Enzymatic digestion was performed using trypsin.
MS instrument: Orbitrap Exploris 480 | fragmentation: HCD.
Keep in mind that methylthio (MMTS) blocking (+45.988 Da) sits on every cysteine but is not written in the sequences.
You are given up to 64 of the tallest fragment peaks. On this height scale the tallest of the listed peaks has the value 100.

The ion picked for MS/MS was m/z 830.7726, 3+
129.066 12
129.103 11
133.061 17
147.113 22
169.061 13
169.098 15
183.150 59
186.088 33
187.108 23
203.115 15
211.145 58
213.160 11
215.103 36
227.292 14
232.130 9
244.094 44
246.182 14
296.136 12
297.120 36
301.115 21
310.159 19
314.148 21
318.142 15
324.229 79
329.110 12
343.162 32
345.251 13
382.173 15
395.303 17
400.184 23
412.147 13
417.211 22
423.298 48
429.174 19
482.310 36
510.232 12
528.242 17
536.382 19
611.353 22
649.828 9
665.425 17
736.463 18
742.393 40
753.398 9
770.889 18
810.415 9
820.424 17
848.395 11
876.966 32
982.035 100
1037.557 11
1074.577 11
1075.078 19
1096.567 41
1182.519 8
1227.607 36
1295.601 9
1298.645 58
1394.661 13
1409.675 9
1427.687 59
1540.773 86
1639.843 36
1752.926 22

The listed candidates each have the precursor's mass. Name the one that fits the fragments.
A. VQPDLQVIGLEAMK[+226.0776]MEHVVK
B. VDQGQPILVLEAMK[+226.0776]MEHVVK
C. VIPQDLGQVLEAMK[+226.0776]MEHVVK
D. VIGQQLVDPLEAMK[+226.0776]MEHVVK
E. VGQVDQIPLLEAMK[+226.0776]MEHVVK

It is B, VDQGQPILVLEAMK[+226.0776]MEHVVK. b and y ions matched: 13 for A, 23 for B, 16 for C, 14 for D and 13 for E.

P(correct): 90%
Identified fragments:
  129.103 y1-H2O
  147.113 y1
  183.150 int(PI-CO)
  186.088 int(QG)
  187.108 a2
  211.145 int(PI)
  213.160 int(LV)
  215.103 b2
  244.094 int(DQ)
  246.182 y2
  301.115 int(DQG)
  314.148 int(QGQ)
  324.229 int(PIL)
  343.162 b3
  345.251 y3
  382.173 b4-H2O
  400.184 b4
  423.298 int(PILV)
  429.174 int(DQGQ)
  482.310 y4
  510.232 b5-H2O
  528.242 b5
  536.382 int(PILVL)
  611.353 y5
  649.828 y9 2+
  665.425 int(PILVLE)
  742.393 y6
  770.889 y11 2+
  820.424 y12 2+
  876.966 y13 2+
  982.035 y15 2+
  1037.557 y16-NH3 2+
  1074.577 y17 2+
  1075.078 y17 2+ iso1
  1096.567 y7
  1227.607 y8
  1298.645 y9
  1409.675 y10-H2O
  1427.687 y10
  1540.773 y11
  1639.843 y12
  1752.926 y13